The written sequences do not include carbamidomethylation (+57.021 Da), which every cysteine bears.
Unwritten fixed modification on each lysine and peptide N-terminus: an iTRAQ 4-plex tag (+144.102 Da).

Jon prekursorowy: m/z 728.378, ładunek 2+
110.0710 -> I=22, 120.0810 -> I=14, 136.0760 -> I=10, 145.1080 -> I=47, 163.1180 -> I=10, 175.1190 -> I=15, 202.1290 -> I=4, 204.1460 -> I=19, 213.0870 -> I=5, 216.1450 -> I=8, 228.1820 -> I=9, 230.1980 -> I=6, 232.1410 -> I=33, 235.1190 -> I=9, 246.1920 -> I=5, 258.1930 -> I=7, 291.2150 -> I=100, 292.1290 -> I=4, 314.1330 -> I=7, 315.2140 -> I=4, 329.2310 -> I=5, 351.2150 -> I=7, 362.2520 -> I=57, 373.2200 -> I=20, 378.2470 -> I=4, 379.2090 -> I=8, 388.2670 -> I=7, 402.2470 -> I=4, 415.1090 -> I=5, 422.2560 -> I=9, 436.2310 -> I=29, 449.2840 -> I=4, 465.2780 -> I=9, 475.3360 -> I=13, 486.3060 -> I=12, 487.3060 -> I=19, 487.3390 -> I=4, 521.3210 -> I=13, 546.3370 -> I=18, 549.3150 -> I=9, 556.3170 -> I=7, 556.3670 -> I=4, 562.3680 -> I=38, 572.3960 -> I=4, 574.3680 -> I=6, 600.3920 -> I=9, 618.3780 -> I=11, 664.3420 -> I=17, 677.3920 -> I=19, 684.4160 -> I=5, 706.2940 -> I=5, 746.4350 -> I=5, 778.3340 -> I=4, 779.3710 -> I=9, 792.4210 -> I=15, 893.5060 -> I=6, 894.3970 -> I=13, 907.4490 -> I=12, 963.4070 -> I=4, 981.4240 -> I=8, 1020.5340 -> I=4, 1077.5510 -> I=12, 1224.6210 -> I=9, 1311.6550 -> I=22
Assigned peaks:
291.2150: y1 +K
362.2520: y2 +A
475.3360: y3 +L
562.3680: y4 +S
677.3920: y5 +D
792.4210: y6 +D
907.4490: y7 +D
1020.5340: y8 +L
1077.5510: y9 +G
1224.6210: y10 +F
232.1410: b1 +S
379.2090: b2 +F
436.2310: b3 +G
549.3150: b4 +L
664.3420: b5 +D
779.3710: b6 +D
894.3970: b7 +D
981.4240: b8 +S
204.1460: a1
351.2150: a2
521.3210: a4
120.0810: Imm-F
145.1080: cleaved tag
Sequence: SFGLDDDSLAK
Match probability: 0.99
Modified residues: only the fixed ones
Elemental formula: C58[13C]6H102N14[15N]2O22
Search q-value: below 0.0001
Neutral mass: 1454.741 Da
Order not shown by the fragments: none

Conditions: Species sampled: Mus musculus. Sample details: material: sperm; itraq mix: Cmtm4 knockout and wild type. The digestion used trypsin. Which instrument? Q Exactive.